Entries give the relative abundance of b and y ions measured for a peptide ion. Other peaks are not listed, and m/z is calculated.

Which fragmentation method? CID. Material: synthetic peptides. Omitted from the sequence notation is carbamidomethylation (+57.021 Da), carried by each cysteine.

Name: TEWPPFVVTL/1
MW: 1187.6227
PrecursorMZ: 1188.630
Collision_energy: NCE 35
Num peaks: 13
417.1768 1 b3
431.2864 1 y4
514.2296 2 b4
578.3548 1 y5
611.2824 1 b5
675.4076 3 y6
758.3508 9 b6
772.4603 100 y7
857.4192 46 b7
956.4876 54 b8
958.5397 63 y8
1057.5353 80 b9
1087.5823 1 y9

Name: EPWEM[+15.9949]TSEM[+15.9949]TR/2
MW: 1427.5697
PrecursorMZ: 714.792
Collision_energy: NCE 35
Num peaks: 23
227.1026 1 b2
276.1666 18 y2
370.6658 1 y6²⁺
413.1819 2 b3
423.2020 41 y3
444.1835 8 y7²⁺
508.7048 11 y8²⁺
542.2245 2 b4
552.2446 50 y4
601.7444 100 y9²⁺
639.2767 79 y5
650.2708 12 y10²⁺
689.2599 3 b5
740.3243 78 y6
790.3076 1 b6
877.3397 1 b7
887.3597 63 y7
1006.3823 1 b8
1016.4023 34 y8
1153.4176 1 b9
1202.4817 5 y9
1254.4653 1 b10
1299.5344 1 y10

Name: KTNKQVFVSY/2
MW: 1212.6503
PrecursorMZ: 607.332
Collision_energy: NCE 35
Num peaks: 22
182.0812 10 y1
230.1499 3 b2
269.1132 70 y2
344.1928 4 b3
350.2110 4 b6²⁺
368.1816 11 y3
423.7452 8 b7²⁺
472.2878 18 b4
473.2794 54 b8²⁺
515.2500 12 y4
516.7955 58 b9²⁺
543.2849 2 y9²⁺
600.3464 4 b5
614.3184 1 y5
699.4148 51 b6
742.3770 5 y6
846.4832 42 b7
870.4720 3 y7
945.5516 100 b8
984.5149 8 y8
1032.5836 7 b9
1085.5626 26 y9

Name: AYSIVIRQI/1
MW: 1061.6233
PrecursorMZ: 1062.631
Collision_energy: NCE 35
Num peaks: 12
322.1397 3 b3
416.2616 6 y3
435.2238 8 b4
529.3456 5 y4
534.2922 17 b5
628.4141 6 y5
647.3763 7 b6
741.4981 7 y6
803.4774 100 b7
828.5302 7 y7
931.5359 41 b8
991.5935 2 y8

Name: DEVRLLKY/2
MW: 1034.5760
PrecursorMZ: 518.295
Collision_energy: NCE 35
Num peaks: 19
182.0812 20 y1
245.0768 8 b2
250.6268 1 b4²⁺
307.1689 1 b5²⁺
310.1761 15 y2
344.1452 1 b3
346.7263 1 y5²⁺
363.7109 1 b6²⁺
396.2605 28 y6²⁺
423.2602 2 y3
427.7584 26 b7²⁺
460.7818 31 y7²⁺
500.2463 12 b4
536.3442 2 y4
613.3304 10 b5
692.4454 6 y5
726.4145 100 b6
791.5138 6 y6
854.5094 45 b7